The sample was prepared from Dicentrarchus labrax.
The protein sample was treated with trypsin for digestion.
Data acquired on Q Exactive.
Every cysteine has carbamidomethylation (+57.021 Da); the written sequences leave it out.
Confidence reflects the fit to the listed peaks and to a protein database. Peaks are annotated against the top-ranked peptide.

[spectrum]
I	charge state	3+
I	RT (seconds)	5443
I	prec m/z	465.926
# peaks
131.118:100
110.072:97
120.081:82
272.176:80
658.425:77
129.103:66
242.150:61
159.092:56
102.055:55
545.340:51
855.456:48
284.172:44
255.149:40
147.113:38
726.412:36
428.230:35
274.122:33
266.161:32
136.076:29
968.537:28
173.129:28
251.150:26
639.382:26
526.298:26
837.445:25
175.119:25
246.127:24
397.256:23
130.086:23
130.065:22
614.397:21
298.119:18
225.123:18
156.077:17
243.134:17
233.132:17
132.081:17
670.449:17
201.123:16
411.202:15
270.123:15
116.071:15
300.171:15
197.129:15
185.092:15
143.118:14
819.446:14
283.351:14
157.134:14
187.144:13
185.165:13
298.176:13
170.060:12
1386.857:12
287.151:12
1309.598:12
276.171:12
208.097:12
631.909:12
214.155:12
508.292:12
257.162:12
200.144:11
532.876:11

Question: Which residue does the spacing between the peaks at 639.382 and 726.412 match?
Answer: The observed gap, 87.030, agrees with the residue mass of serine (S), 87.032.

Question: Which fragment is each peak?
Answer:
| m/z | ion |
|---|---|
| 110.072 | immonium H |
| 129.103 | y1-H2O |
| 242.150 | b2 |
| 159.092 | immonium W |
| 102.055 | immonium E |
| 855.456 | y7 |
| 284.172 | y2 |
| 147.113 | y1 |
| 726.412 | y6 |
| 428.230 | b3 |
| 266.161 | y2-H2O |
| 968.537 | y8 |
| 639.382 | y5 |
| 526.298 | y4 |
| 837.445 | y7-H2O |
| 397.256 | y3 |
| 130.086 | y1-NH3 |
| 225.123 | b2-NH3 |
| 411.202 | b3-NH3 |
| 214.155 | a2 |
| 508.292 | y4-H2O |

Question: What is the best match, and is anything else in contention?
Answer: LQWIESIELHK - 0.99